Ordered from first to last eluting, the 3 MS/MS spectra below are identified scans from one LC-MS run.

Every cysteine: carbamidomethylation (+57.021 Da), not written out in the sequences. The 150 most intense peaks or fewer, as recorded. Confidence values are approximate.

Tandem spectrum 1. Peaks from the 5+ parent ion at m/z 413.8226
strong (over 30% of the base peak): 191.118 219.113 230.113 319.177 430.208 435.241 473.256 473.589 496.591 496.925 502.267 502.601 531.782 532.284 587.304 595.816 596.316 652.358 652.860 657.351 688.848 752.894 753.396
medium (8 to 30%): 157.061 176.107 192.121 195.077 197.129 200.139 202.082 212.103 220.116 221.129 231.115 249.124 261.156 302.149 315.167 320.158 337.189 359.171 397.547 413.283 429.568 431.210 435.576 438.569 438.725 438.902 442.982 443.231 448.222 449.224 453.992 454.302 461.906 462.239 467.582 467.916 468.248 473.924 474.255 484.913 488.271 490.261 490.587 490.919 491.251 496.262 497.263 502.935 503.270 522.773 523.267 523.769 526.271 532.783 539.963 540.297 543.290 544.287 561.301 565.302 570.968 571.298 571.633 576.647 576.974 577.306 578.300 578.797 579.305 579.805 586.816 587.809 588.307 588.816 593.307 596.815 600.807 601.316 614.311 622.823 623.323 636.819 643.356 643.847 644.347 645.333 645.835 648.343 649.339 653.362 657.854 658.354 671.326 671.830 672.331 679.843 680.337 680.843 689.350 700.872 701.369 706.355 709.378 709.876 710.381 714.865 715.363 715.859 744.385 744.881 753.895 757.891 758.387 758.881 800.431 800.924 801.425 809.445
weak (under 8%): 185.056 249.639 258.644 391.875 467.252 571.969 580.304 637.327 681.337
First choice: AFTQLSNLQSHRRQHNK
Estimated confidence: confident, 99%
Elemental formula: C87H141N33O26
Intensity explained: 60%
Assignments:
m/z 261.16: y2 +NK
m/z 526.27: y4 +QH
m/z 488.27: y7^2 +HRR
m/z 531.78: y8^2 +S
m/z 595.82: y9^2 +Q
m/z 397.55: y9^3
m/z 652.36: y10^2 +L
m/z 435.24: y10^3
m/z 709.38: y11^2 +N
m/z 473.26: y11^3
m/z 752.89: y12^2 +S
m/z 502.27: y12^3
m/z 809.45: y13^2 +L
m/z 539.96: y13^3
m/z 219.11: b2 +AF
m/z 320.16: b3 +T
m/z 448.22: b4 +Q
m/z 561.30: b5 +L
m/z 648.34: b6 +S
m/z 614.31: b11^2
m/z 461.91: b12^3 +R
m/z 523.27: y8-17^2
m/z 586.82: y9-18^2
m/z 587.30: y9-17^2
m/z 643.36: y10-18^2
m/z 643.85: y10-17^2
m/z 700.87: y11-17^2
m/z 744.39: y12-17^2
m/z 800.43: y13-18^2
m/z 800.92: y13-17^2
m/z 302.15: b3-18
m/z 430.21: b4-18
m/z 543.29: b5-18
m/z 191.12: a2
m/z 202.08: internal SN
m/z 212.10: internal TQ-18
m/z 221.13: internal FT-28
m/z 230.11: internal TQ
m/z 231.12: internal FT-18
m/z 249.12: internal FT
m/z 315.17: internal LSN
m/z 192.12: a2 M+1
m/z 220.12: b2 M+1
m/z 431.21: b4-18 M+1
m/z 435.58: y10^3 M+1
m/z 449.22: b4 M+1
m/z 462.24: b12^3 M+1
m/z 473.59: y11^3 M+1
m/z 473.92: y11^3 M+2
m/z 474.26: y11^3 M+3
m/z 502.60: y12^3 M+1
m/z 502.94: y12^3 M+2
m/z 503.27: y12^3 M+3
m/z 523.77: y8-17^2 M+1
m/z 532.28: y8^2 M+1
m/z 532.78: y8^2 M+2
m/z 540.30: y13^3 M+1
m/z 587.81: y9-17^2 M+1
m/z 588.31: y9-17^2 M+2
m/z 596.32: y9^2 M+1
m/z 596.82: y9^2 M+2
m/z 644.35: y10-17^2 M+1
m/z 652.86: y10^2 M+1
m/z 653.36: y10^2 M+2
m/z 701.37: y11-17^2 M+1
m/z 709.88: y11^2 M+1
m/z 710.38: y11^2 M+2
m/z 744.88: y12-17^2 M+1
m/z 753.40: y12^2 M+1
m/z 753.90: y12^2 M+2
m/z 801.43: y13-17^2 M+1

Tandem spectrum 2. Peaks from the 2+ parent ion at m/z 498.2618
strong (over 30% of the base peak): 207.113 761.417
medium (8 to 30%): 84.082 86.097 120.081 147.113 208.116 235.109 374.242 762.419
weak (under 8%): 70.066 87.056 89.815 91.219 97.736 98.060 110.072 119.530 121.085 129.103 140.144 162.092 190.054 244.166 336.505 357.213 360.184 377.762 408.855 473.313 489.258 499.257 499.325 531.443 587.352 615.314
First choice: SFSSNVNLK
Estimated confidence: confident, 99%
Elemental formula: C43H70N12O15
Intensity explained: 81%
Assignments:
m/z 147.11: y1 +K
m/z 374.24: y3 +NL
m/z 473.31: y4 +V
m/z 587.35: y5 +N
m/z 761.42: y7 +SS
m/z 235.11: b2 +SF
m/z 129.10: y1-18
m/z 357.21: y3-17
m/z 207.11: a2
m/z 489.26: parent-18^2
m/z 84.08: Imm-K-17
m/z 86.10: Imm-L/I
m/z 87.06: Imm-N
m/z 120.08: Imm-F
m/z 121.09: Imm-F M+1
m/z 208.12: a2 M+1
m/z 762.42: y7 M+1

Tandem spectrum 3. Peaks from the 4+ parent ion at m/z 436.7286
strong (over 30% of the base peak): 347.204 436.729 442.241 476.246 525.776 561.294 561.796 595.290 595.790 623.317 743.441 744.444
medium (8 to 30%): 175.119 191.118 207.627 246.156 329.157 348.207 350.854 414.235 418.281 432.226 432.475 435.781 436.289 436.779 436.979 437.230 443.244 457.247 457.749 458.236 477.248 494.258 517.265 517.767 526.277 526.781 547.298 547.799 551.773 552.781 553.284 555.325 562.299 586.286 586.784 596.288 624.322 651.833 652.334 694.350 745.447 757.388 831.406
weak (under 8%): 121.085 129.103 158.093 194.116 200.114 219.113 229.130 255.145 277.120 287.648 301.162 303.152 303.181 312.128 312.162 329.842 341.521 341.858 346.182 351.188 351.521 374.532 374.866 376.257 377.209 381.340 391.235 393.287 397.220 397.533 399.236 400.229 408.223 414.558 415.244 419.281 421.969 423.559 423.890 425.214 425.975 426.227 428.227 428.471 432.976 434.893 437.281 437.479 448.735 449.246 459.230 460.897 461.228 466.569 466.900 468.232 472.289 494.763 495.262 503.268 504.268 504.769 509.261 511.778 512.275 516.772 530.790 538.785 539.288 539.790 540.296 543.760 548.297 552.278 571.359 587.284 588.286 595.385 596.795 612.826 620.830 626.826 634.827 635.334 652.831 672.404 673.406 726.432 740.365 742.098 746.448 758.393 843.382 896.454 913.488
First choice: [+43.0058]-REILSDRHAFETAR
Estimated confidence: confident, 99%
Elemental formula: C73H118N26O24
Intensity explained: 68%
Assignments:
m/z 175.12: y1 +R
m/z 246.16: y2 +A
m/z 347.20: y3 +T
m/z 476.25: y4 +E
m/z 623.32: y5 +F
m/z 312.16: y5^2
m/z 694.35: y6 +A
m/z 831.41: y7 +H
m/z 494.26: y8^2 +R
m/z 329.84: y8^3
m/z 551.77: y9^2 +D
m/z 595.29: y10^2 +S
m/z 651.83: y11^2 +L
m/z 434.89: y11^3
m/z 200.11: b1 +[+43.0058]-R
m/z 329.16: b2 +E
m/z 442.24: b3 +I
m/z 555.33: b4 +L
m/z 757.39: b6 +SD
m/z 913.49: b7 +R
m/z 457.25: b7^2
m/z 525.78: b8^2 +H
m/z 350.85: b8^3
m/z 561.29: b9^2 +A
m/z 374.53: b9^3
m/z 634.83: b10^2 +F
m/z 423.56: b10^3
m/z 466.57: b11^3 +E
m/z 158.09: y1-17
m/z 229.13: y2-17
m/z 458.24: y4-18
m/z 303.15: y5-18^2
m/z 586.29: y10-18^2
m/z 312.13: b2-17
m/z 425.21: b3-17
m/z 740.37: b6-17
m/z 896.45: b7-17
m/z 448.74: b7-17^2
m/z 516.77: b8-18^2
m/z 517.27: b8-17^2
m/z 552.78: b9-17^2
m/z 301.16: a2
m/z 432.23: parent-18^4
m/z 432.48: parent-17^4
m/z 436.73: parent^4
m/z 191.12: internal AF-28
m/z 219.11: internal AF
m/z 277.12: internal FE
m/z 512.28: internal RHAF
m/z 348.21: y3 M+1
m/z 351.19: b8^3 M+1
m/z 351.52: b8^3 M+2
m/z 374.87: b9^3 M+1
m/z 423.89: b10^3 M+1
m/z 436.98: parent^4 M+1
m/z 437.23: parent^4 M+2
m/z 437.48: parent^4 M+3
m/z 443.24: b3 M+1
m/z 457.75: b7^2 M+1
m/z 466.90: b11^3 M+1
m/z 477.25: y4 M+1
m/z 494.76: y8^2 M+1
m/z 495.26: y8^2 M+2
m/z 517.77: b8-17^2 M+1
m/z 526.28: b8^2 M+1
m/z 526.78: b8^2 M+2
m/z 552.28: y9^2 M+1
m/z 553.28: b9-17^2 M+1
m/z 561.80: b9^2 M+1
m/z 562.30: b9^2 M+2
m/z 586.78: y10-18^2 M+1
m/z 587.28: y10-18^2 M+2
m/z 595.79: y10^2 M+1
m/z 596.29: y10^2 M+2
m/z 596.80: y10^2 M+3
m/z 624.32: y5 M+1
m/z 635.33: b10^2 M+1
m/z 652.33: y11^2 M+1
m/z 652.83: y11^2 M+2
m/z 758.39: b6 M+1

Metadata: Sample species: Homo sapiens. Experimental condition: strain: U2OS; extract: His10-SUMO-2 conjugate purification (denaturing). The protease here was trypsin. Fragmentation used: HCD.